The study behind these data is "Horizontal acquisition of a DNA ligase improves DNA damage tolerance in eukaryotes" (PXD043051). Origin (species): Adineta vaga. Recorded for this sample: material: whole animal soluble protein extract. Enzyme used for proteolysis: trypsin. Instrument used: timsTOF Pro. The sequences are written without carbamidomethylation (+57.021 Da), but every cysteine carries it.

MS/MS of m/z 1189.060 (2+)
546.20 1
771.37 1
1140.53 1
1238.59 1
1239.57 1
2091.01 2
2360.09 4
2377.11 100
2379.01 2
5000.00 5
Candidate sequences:
1. NGDVCISILHEPGVDQFGYEK (possible, 60%)
Assignments: 546.20 = b5 | 771.37 = y6 | 1238.59 = b11 | 2091.01 = y18 | 2377.11 = p